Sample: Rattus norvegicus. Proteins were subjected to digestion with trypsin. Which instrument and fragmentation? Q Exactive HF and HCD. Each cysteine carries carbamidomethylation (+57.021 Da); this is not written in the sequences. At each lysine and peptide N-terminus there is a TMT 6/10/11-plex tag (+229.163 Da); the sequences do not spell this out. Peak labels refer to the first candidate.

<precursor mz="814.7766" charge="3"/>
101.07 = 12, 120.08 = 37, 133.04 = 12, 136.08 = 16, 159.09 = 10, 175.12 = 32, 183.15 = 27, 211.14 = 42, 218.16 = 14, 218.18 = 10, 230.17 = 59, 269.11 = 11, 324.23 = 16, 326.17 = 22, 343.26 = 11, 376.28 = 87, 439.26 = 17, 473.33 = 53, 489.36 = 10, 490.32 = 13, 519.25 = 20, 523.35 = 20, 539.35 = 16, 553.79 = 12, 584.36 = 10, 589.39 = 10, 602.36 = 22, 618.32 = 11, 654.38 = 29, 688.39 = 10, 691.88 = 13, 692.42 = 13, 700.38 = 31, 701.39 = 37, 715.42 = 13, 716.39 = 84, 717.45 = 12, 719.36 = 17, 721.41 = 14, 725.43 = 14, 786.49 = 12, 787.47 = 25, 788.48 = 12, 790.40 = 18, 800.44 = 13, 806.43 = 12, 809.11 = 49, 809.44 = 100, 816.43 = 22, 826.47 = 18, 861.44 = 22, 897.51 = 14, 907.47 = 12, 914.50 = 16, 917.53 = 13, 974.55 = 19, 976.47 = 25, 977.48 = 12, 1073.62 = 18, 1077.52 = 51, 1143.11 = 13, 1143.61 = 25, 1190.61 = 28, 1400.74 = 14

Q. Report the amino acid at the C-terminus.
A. K, lysine.

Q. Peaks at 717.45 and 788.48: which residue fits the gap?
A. Measured gap 71.03 versus residue mass 71.04: a match to alanine (A).

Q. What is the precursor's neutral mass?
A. 2441.308 Da. Working: subtract the proton mass 1.00728 from the m/z, then multiply by 3.

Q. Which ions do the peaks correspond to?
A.
- y1 +K, 376.28
- y2 +F, 523.35
- y3 +M, 654.38
- y4 +A, 725.43
- y5 +T, 826.47
- y6 +A, 897.51
- b2 +FL, 490.32
- b3 +V, 589.39
- b4 +Q, 717.45
- b5 +A, 788.48
- b6 +E, 917.53
- b7 +G, 974.55
- b8 +V, 1073.62
- y5-NH3, 809.44
- precursor-NH3(3+), 809.11
- imm. Q, 101.07
- imm. F, 120.08
- intact tag, 230.17

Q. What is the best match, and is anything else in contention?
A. FLVQAEGVQQSEATAMFK 99%

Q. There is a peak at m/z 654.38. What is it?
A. What appears at m/z 654.38 is y3, namely the last 3 residues (MFK), charge 1+.

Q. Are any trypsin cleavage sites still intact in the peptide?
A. None were missed.